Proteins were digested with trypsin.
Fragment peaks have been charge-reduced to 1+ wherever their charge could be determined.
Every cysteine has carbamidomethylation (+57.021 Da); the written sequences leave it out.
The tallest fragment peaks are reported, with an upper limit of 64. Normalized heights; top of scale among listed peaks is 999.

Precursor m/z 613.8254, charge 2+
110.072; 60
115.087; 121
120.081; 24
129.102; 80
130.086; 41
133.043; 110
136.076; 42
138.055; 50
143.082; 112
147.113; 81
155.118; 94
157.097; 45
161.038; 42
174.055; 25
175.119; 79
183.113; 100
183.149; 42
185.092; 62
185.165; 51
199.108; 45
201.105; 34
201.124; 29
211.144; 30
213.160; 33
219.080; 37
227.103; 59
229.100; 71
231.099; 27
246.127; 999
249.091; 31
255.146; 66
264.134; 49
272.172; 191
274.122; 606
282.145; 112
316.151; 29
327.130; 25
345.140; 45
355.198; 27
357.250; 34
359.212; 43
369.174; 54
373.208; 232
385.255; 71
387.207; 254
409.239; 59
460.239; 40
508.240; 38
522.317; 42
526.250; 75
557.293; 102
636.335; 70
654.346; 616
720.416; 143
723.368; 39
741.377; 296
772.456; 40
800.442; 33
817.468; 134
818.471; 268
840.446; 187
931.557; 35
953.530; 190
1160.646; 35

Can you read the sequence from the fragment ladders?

Neutral mass 1225.636 Da (precursor m/z 613.8254, 2+).

y series read C-terminus first; origin at water plus a proton (19.018):
y1 147.113: +128.095 = K
y3 373.208: +226.095 = maybe E + P; order not shown
y4 460.239: +87.031 = S
y5 557.293: +97.054 = P
y6 654.346: +97.053 = P
y7 741.377: +87.031 = S
y8 840.446: +99.069 = V
y9 953.530: +113.084 = L/I
From the last y ion to the intact peptide (MH+): 273.11 = maybe C(+57.02) + L/I, or S + W; order not shown

b-ion series, N-terminus onward, starting at 1.007 (a proton):
b2 274.122: +273.115 = maybe C(+57.02) + L/I, or S + W; order not shown
b3 387.207: +113.085 = L/I

That gives [273.115 Da]LVSPPS[226.095 Da]K; these steps do not settle the rest. Each L may be isoleucine.

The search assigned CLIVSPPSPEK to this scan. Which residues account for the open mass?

273.115 Da is C(cam)L, whose residues add up to 273.115.
226.095 Da is PE, whose residues add up to 226.095.
Its calculated mass is 1225.638 Da, and the precursor gives 1225.636.

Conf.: very high
Annotation:
129.102,y1-H2O
130.086,y1-NH3
133.043,a1
147.113,y1
157.097,SP-CO internal
185.092,SP internal
185.165,IV-CO internal
199.108,PE-CO internal
213.160,IV internal
227.103,PE internal
246.127,a2
264.134,SPP-H2O internal
274.122,b2
282.145,SPP internal
355.198,y3-H2O
359.212,a3
369.174,SPPS internal
373.208,y3
387.207,b3
460.239,y4
508.240,PPSPE internal
557.293,y5
636.335,y6-H2O
654.346,y6
723.368,y7-H2O
741.377,y7
840.446,y8
953.530,y9